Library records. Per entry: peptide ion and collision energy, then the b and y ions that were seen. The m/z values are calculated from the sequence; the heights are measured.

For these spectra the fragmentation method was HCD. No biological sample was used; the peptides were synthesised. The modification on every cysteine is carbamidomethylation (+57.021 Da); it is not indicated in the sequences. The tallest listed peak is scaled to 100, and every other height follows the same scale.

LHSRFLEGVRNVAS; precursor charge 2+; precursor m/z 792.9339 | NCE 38
  251.15, 100 b2
  338.18, 11 b3
  442.24, 6 b7++
  470.75, 14 b8++
  494.28, 16 b4
  520.29, 12 b9++
  546.30, 9 y10++
  546.30, 9 y5
  598.34, 29 b10++
  624.35, 15 y11++
  641.35, 24 b5
  655.36, 22 b11++
  667.86, 13 y12++
  702.39, 40 y7
  704.89, 11 b12++
  736.39, 9 y13++
  740.41, 21 b13++
  754.44, 9 b6
  831.43, 16 y8
  883.48, 32 b7
  940.50, 24 b8
  944.52, 18 y9
  1039.57, 17 b9
  1091.58, 34 y10

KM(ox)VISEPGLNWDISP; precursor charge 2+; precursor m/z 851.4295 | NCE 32
  116.07, 73 y1
  203.10, 100 y2
  276.14, 7 b2
  375.21, 10 b3
  429.72, 2 b8++
  486.27, 4 b9++
  488.29, 32 b4
  543.29, 5 b10++
  575.32, 11 b5
  636.33, 10 b11++
  693.84, 11 b12++
  704.36, 61 b6
  750.38, 4 b13++
  793.90, 3 b14++
  801.42, 3 b7
  858.44, 13 b8
  971.52, 27 b9
  998.49, 9 y9
  1085.57, 23 b10
  1271.65, 3 b11
  1386.67, 10 b12
  1499.76, 3 b13

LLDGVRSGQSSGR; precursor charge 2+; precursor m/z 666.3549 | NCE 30
  175.12, 5 y1
  227.18, 3 b2
  232.14, 1 y2
  319.17, 1 y3
  342.20, 1 b3
  399.22, 1 b4
  406.20, 1 y4
  467.25, 1 y9++
  495.76, 100 y10++
  534.26, 1 y5
  553.27, 3 y11++
  591.28, 2 y6
  609.81, 1 y12++
  654.39, 1 b6
  678.32, 6 y7
  926.51, 1 b9
  1013.54, 1 b10
  1100.57, 1 b11
  1157.59, 2 b12

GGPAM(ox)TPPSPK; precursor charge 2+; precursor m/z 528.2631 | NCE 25
  115.05, 1 b2
  147.11, 1 y1
  212.10, 7 b3
  244.17, 20 y2
  283.14, 10 b4
  331.20, 2 y3
  387.20, 1 y7++
  428.25, 4 y4
  430.18, 12 b5
  471.24, 100 y9++
  499.75, 6 y10++
  525.30, 35 y5
  531.22, 12 b6
  626.35, 25 y6
  628.28, 1 b7
  725.33, 1 b8
  773.39, 24 y7
  812.36, 11 b9
  844.42, 8 y8
  909.41, 1 b10
  941.48, 2 y9

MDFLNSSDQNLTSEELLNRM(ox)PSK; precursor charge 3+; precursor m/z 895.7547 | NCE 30
  147.11, 2 y1
  234.14, 1 y2
  247.07, 94 b2
  331.20, 18 y3
  394.14, 100 b3
  431.23, 1 y7++
  478.23, 4 y4
  487.78, 1 y8++
  507.23, 8 b4
  552.30, 1 y9++
  616.82, 1 y10++
  621.27, 4 b5
  634.33, 5 y5
  660.33, 3 y11++
  708.30, 3 b6
  710.86, 5 y12++
  748.38, 10 y6
  767.40, 3 y13++
  824.42, 8 y14++
  861.46, 6 y7
  888.45, 15 y15++
  945.96, 11 y16++
  974.55, 4 y8
  989.48, 27 y17++
  1033.00, 36 y18++
  1090.02, 53 y19++
  1103.59, 3 y9
  1146.56, 13 y20++
  1220.09, 4 y21++
  1232.63, 2 y10
  1277.61, 3 y22++
  1319.66, 6 y11
  1420.71, 8 y12
  1533.79, 2 y13
  1647.84, 1 y14

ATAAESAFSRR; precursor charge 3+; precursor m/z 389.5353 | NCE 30
  173.09, 18 b2
  175.12, 11 y1
  244.13, 2 b3
  283.16, 1 y4++
  318.68, 3 y5++
  362.20, 22 y6++
  426.72, 19 y7++
  462.24, 52 y8++
  497.76, 100 y9++
  548.28, 25 y10++
  565.32, 2 y4
  636.36, 2 y5
  723.39, 2 y6
  749.35, 1 b8
  852.43, 2 y7

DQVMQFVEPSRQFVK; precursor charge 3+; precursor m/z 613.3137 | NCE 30
  147.11, 50 y1
  244.09, 79 b2
  246.18, 5 y2
  343.16, 24 b3
  431.25, 13 y7++
  495.77, 5 y8++
  521.31, 5 y4
  545.31, 12 y9++
  618.84, 25 y10++
  682.87, 25 y11++
  748.39, 100 y12++
  797.92, 78 y13++
  861.49, 16 y7
  990.54, 10 y8

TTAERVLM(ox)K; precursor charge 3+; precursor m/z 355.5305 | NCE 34
  147.11, 100 y1
  203.10, 32 b2
  294.15, 50 y2
  331.70, 11 y5++
  386.22, 4 b7++
  396.23, 22 y6++
  407.23, 13 y3
  431.74, 76 y7++
  482.27, 28 y8++
  506.30, 6 y4
  662.40, 8 y5
  771.44, 30 b7
  791.44, 16 y6
  862.48, 10 y7

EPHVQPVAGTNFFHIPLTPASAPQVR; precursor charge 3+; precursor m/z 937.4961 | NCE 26
  175.12, 1 y1
  364.16, 2 b3
  463.23, 3 b4
  591.29, 2 b5
  693.90, 2 y13++
  781.38, 29 b14++
  825.46, 14 y8
  837.92, 30 b15++
  1110.60, 25 y21++
  1136.64, 100 y11
  1174.63, 10 y22++
  1224.16, 5 y23++
  1249.73, 7 y12
  1386.79, 2 y13
  1424.70, 4 b13

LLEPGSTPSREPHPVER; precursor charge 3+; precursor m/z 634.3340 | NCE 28
  175.12, 2 y1
  227.18, 23 b2
  356.22, 7 b3
  367.70, 4 y6++
  500.28, 4 y4
  553.79, 1 y9++
  602.32, 5 y10++
  652.84, 2 y11++
  696.35, 2 y12++
  701.36, 1 b13++
  724.87, 4 y13++
  734.39, 1 y6
  773.39, 100 y14++
  837.91, 30 y15++
  863.44, 1 y7
  894.46, 4 y16++
  1167.60, 1 b11